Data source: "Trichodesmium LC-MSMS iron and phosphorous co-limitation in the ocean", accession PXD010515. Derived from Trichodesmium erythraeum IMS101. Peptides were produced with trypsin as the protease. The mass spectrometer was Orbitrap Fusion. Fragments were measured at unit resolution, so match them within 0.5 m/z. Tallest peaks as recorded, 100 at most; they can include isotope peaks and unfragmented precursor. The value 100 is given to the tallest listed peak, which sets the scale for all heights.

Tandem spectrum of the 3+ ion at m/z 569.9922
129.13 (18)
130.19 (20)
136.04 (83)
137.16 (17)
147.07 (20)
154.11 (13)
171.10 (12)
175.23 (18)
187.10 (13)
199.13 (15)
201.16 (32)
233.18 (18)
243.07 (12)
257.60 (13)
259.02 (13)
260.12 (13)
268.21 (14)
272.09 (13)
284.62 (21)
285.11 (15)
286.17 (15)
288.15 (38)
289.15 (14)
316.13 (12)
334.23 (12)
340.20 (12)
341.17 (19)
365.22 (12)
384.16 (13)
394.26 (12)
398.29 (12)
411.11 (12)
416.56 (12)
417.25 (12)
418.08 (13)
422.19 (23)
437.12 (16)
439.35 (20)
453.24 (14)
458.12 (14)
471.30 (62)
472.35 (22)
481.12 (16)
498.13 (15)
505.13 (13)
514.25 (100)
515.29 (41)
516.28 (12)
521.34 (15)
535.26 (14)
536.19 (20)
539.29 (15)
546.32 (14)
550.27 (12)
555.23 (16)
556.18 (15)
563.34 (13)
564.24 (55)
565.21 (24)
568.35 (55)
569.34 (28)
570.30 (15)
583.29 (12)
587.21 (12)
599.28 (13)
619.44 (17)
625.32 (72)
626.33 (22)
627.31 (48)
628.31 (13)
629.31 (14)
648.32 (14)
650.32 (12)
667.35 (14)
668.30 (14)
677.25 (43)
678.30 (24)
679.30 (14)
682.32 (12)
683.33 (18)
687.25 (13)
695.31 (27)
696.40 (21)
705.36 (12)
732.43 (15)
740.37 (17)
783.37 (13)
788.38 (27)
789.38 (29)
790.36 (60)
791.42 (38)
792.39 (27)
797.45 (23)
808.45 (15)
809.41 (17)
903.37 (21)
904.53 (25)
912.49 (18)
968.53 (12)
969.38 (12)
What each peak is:
- y2 +LR, 288.15
- y3 +E, 417.25
- y4 +P, 514.25
- y5 +I, 627.31
- y7 +GI, 797.45
- y8 +D, 912.49
- y14^2, 790.36
- b6^2, 284.62
- b7 +N(deam), 683.33
- b10 +LDG, 968.53
- b4-H2O, 340.20
- b4-NH3, 341.17
- b6-H2O, 550.27
- y6 or y13^2, 740.37
- parent-H2O^3, 564.24
- y4 isotope, 515.29
- y5 isotope, 628.31
Hits:
1) GATKPIN(deam)LDGIIPELR	fairly confident
Molecular formula: C76H130N20O24 | Calculated monoisotopic mass: 1706.9567 Da | Bonds covered: 10 of 15 | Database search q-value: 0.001 | Species: Trichodesmium erythraeum